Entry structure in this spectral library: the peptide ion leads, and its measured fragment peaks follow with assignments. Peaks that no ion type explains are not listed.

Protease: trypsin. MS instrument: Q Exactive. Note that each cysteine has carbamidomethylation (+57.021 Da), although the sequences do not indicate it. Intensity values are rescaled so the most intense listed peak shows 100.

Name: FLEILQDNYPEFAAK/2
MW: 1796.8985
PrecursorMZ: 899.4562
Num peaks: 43
120.08 57 imm F
129.10 18 y1-H2O
130.09 6 y1-NH3
136.08 6 imm Y
147.11 16 y1
199.18 6 int. IL-CO
215.14 23 int. LE-CO
218.15 17 y2
219.11 3 int. FA
225.12 3 int. LE-H2O
227.10 13 int. PE
227.18 5 int. IL
233.16 95 a2
242.15 7 int. LQ
243.13 30 int. LE
244.09 2 int. QD
261.16 100 b2
289.19 18 y3
338.21 5 int. LEI-H2O
356.22 16 int. LEI
357.18 4 int. LQD
358.14 2 int. QDN
362.21 5 a3
372.19 4 b3-H2O
374.17 13 int. PEF
390.20 79 b3
393.14 4 int. DNY
436.26 18 y4
445.21 10 int. PEFA
475.29 10 a4
503.29 21 b4
516.25 9 int. PEFAA
521.20 2 int. QDNY
616.37 2 b5
662.35 66 y6
825.42 13 y7
939.46 12 y8
1054.49 19 y9
1164.53 5 y10-H2O
1165.52 14 y10-NH3
1182.54 13 y10
1295.63 19 y11
1408.70 7 y12
Conf.: 0.99

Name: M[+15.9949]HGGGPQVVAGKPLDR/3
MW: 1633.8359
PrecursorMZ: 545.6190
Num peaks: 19
110.07 58 imm H
175.12 83 y1
221.10 38 b2-CH4SO
228.13 9 int. VAG
285.10 22 b2
341.14 12 b7 2+
390.68 8 b8 2+
456.17 29 b5
483.26 8 y4-NH3
500.28 85 y4
617.28 15 b7-CH4SO
628.38 10 y5
681.28 59 b7
685.40 58 y6
716.35 16 b8-CH4SO
756.44 100 y7
780.35 39 b8
855.51 53 y8
954.57 14 y9
Conf.: 0.98

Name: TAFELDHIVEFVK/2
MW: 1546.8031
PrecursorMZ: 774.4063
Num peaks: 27
110.07 16 imm H
120.08 100 imm F
129.10 47 y1-H2O
130.09 34 y1-NH3
145.10 28 a2
147.11 44 y1
173.09 28 b2
201.12 18 int. LD-CO
219.11 6 int. AF
229.12 7 int. LD
246.18 12 y2
249.12 14 int. FE-CO
277.12 21 int. FE
320.16 12 b3
366.18 11 int. LDH
393.25 9 y3
449.20 7 b4
522.29 7 y4
621.36 10 y5
734.45 7 y6
814.37 9 b7
871.51 10 y7
927.46 11 b8
986.53 11 y8
1099.62 11 y9
1155.57 15 b10
1302.63 7 b11
Conf.: 0.99